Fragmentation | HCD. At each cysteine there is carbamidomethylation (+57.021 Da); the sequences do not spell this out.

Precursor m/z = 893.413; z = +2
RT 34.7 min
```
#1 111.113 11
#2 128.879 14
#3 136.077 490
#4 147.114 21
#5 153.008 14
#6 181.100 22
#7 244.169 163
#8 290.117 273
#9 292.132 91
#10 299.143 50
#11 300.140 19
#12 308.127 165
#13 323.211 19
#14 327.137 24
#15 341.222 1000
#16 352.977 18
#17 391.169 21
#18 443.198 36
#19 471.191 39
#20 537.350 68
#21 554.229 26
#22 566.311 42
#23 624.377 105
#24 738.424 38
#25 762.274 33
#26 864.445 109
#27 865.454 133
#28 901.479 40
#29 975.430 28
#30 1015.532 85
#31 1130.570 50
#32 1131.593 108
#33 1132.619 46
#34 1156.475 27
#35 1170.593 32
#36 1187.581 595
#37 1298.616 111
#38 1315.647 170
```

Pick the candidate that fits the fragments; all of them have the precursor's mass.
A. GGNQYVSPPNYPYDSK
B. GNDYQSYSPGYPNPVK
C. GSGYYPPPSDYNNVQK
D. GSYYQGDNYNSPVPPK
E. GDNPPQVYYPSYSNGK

Answer: D
Matched b and y ions by option: 1 for A, 1 for B, 1 for C, 13 for D and 1 for E.

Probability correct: 0.99
Peak assignments: y1 = 147.114, y2 = 244.169, y3 = 341.222, y5 = 537.350, y6 = 624.377, y7 = 738.424, y8 = 901.479, y9 = 1015.532, y10 = 1130.570, y11 = 1187.581, y12 = 1315.647, b3 = 308.127, b4 = 471.191, y3-18 = 323.211, y12-17 = 1298.616, b3-18 = 290.117, a4 = 443.198, internal YQ = 292.132, internal YY-28 = 299.143, internal YY = 327.137, immonium Y = 136.077